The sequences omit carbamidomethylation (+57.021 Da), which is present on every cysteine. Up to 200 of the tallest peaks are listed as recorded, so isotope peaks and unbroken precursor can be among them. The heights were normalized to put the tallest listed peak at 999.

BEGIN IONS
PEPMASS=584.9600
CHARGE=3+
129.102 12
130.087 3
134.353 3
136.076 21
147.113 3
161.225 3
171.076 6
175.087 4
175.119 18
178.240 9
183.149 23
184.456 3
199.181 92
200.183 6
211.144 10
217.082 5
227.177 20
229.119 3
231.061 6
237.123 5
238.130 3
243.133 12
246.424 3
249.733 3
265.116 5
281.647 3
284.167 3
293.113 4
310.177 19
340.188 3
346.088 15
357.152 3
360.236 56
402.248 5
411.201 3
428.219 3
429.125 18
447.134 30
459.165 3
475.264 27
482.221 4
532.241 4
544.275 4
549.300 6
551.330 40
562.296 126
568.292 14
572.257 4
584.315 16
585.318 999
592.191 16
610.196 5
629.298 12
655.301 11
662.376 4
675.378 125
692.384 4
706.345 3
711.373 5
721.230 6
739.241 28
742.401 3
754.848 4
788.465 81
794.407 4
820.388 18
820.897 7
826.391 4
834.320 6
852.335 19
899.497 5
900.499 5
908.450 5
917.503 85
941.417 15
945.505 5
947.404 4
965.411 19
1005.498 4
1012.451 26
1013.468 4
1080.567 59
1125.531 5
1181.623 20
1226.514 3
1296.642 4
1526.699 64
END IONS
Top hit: IIDDDTYEIISN[+0.9840]GKR
Estimated confidence: firm, 99%
Mods: deamidation on N12
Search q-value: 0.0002
Source protein: Flavin-containing monooxygenase (LOC113494838, A0A7E5VLR0)
Organism: Trichoplusia ni
Order taken from the database: G13-K14
Fragment assignments: 562.30 (y5), 675.38 (y6), 199.18 (a2), 917.50 (y8), 788.47 (y7), 1526.70 (y13), 1080.57 (y9), 360.24 (y3), 447.13 (int(DDDT)), 475.26 (y4), 136.08 (imm(Y)), 227.18 (b2), 1181.62 (y10), 965.41 (b8), 820.39 (y14^2), 175.12 (y1), 346.09 (int(DDD)), 243.13 (int(EI)), 655.30 (b6-18), 200.18 (a2 isotope), 231.06 (int(DD)), 265.12 (int(TY)), 237.12 (int(TY-28)), 900.50 (y8-18 isotope), 217.08 (int(DT)), 899.50 (y8-18), 947.40 (b8-18), 572.26 (b5), 293.11 (int(YE)), 1296.64 (y11), 754.85 (y13-18^2), 706.35 (y12^2), 238.13 (y4^2), 281.65 (y5^2), 229.12 (int(ID))

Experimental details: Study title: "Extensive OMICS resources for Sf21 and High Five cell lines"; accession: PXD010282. Species in the dataset: Spodoptera frugiperda and Trichoplusia ni. The sample: strain: High Five; material: cells; extract: tryptic peptides, high pH reversed-phase prefractionated; method: MaxQuant Andromeda peak list, HCD FTMS. Proteins were proteolysed with trypsin. Where isotope peaks gave a fragment's charge, it was converted to its singly charged m/z.